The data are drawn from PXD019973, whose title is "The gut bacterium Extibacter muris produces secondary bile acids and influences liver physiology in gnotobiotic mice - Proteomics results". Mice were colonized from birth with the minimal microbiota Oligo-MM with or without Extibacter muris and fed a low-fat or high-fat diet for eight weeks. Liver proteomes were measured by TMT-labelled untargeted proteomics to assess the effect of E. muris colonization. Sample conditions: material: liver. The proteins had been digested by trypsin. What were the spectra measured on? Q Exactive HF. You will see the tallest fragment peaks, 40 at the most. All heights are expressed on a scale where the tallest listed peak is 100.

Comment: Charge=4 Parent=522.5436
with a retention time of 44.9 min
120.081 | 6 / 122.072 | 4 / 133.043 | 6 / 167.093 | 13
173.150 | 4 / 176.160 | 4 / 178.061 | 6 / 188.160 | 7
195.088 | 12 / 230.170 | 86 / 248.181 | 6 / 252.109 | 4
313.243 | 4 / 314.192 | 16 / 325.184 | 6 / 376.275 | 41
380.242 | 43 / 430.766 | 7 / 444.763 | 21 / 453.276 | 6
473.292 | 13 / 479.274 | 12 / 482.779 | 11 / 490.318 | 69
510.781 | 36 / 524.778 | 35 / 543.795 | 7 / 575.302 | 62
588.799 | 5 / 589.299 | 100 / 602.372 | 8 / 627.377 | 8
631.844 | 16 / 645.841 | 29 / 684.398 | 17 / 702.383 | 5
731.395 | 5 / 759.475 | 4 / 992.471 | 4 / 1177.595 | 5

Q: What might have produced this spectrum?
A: [TMT6plex]-K[TMT6plex]GDEC[Carbamidomethyl]ELLGHNK[TMT6plex] - 0.99

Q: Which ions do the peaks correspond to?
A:
133.04: imm C(cam)
167.09: int(GH-28)
195.09: int(GH)
230.17: cleaved tag
252.11: int(HN)
314.19: y3(2+)
376.28: y1
380.24: b3(2+)
444.76: b4(2+)
473.29: y2-17
490.32: y2
524.78: b5(2+)
589.30: b6(2+)
627.38: y3
645.84: b7(2+)
684.40: y4
702.38: b8(2+)
759.48: b3
1177.60: b6

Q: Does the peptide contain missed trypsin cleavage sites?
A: The count is 1, after K1.

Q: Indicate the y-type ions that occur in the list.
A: y1, y2, y3 and y4.